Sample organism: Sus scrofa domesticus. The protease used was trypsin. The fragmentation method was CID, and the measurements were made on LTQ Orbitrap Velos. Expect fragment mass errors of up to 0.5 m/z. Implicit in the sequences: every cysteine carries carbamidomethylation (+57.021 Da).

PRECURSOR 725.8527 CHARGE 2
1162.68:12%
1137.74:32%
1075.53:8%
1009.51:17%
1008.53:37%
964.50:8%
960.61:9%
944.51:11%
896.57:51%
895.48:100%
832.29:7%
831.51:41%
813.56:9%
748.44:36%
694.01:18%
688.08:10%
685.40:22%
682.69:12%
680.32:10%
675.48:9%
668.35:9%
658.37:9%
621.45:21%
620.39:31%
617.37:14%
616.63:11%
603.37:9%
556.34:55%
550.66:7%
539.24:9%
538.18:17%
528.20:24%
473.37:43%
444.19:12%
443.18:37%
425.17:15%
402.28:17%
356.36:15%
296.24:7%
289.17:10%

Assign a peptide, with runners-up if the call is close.
1. SPEEIFQM[Oxidation]ALNR (prob. 99%)

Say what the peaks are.
y2 289.17; b3-H2O 296.24; y3 402.28; b4-H2O 425.17; b4 443.18; b4 13C 444.19; y4 473.37; b5-H2O 538.18; b5 556.34; y5-NH3 603.37; y5 620.39; y11++ 682.69; b6-H2O 685.40; y6 748.44; b7 831.51; y7 895.48; y7 13C 896.57; y8 1008.53; y8 13C 1009.51; y9 1137.74; b10 1162.68

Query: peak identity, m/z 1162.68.
That peak, m/z 1162.68, is b10: the first 10 residues (SPEEIFQMAL), charge 1+.

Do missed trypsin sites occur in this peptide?
No.

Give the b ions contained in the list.
b4, b5, b7 and b10.

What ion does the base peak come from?
m/z 895.48 = y7; the last 7 residues (FQMALNR), charge 1+.